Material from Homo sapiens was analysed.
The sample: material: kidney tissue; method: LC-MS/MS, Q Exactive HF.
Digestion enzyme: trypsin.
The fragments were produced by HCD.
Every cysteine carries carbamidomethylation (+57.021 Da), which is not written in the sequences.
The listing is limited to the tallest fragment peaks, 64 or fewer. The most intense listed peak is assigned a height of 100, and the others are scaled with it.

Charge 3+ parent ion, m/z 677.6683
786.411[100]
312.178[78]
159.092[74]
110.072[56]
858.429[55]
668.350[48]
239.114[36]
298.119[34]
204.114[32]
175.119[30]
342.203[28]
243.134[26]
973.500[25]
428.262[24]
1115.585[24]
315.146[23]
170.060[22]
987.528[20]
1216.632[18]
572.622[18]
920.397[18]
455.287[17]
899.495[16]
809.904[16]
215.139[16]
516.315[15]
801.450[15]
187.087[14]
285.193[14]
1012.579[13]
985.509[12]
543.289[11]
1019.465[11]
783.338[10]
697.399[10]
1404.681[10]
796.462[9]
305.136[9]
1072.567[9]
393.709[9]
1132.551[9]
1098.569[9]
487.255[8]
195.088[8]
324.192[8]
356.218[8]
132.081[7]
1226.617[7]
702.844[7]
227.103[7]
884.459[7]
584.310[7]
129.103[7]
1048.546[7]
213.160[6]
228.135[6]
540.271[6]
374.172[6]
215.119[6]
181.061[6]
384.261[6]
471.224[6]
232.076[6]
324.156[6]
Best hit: WQPPEFLLVHDSGPDHR picked at isotope +1
How sure: very likely
Intensity explained: 39%
Protein: Protein SON (SON, P18583)
Location: 2385-2401
Protein's organism: Homo sapiens
Ions assigned: y2 (312.178), W immonium (159.092), H immonium (110.072), y15²⁺ (858.429), b2-NH3 (298.119), y1 (175.119), b2 (315.146), y15³⁺ (572.622), y8 (920.397), y14²⁺ (809.904), y9 (1019.465), y7 (783.338), y10 (1132.551), int. PEFL (487.255), int. PPEFL (584.310), y14³⁺ (540.271), int. PEF (374.172), int. PPEF (471.224), int. PPE (324.156)